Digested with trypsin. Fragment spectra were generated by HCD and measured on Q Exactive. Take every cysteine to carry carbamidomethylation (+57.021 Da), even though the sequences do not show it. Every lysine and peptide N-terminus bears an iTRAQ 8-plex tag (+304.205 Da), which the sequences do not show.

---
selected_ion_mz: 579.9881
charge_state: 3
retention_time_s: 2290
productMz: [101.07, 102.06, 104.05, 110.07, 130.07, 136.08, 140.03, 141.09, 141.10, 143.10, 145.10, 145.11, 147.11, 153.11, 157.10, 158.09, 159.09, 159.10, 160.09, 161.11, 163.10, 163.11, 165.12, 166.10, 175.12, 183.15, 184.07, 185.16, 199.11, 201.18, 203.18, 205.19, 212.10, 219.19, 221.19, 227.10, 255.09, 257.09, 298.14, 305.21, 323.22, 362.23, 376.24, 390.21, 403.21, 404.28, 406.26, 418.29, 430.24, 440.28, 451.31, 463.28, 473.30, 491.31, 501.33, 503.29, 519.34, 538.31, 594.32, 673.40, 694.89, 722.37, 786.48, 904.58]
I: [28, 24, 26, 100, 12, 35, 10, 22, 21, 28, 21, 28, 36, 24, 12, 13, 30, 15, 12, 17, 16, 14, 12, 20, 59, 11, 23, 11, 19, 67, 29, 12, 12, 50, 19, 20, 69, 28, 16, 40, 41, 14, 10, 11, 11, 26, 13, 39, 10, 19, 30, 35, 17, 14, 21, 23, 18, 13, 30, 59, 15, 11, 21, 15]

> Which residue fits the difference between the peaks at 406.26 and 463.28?
Peak-to-peak difference 57.02; matches glycine (G), residue mass 57.02.

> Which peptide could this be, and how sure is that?
TGMQTEIGIIQSR [0.99]

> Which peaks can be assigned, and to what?
ion	m/z
y6	673.40
y1	175.12
b2	463.28
b3	594.32
immonium Q	101.07
immonium M	104.05
immonium E	102.06
y4	503.29
y7	786.48
y1-NH3	158.09
b1	406.26
b4	722.37
y3	390.21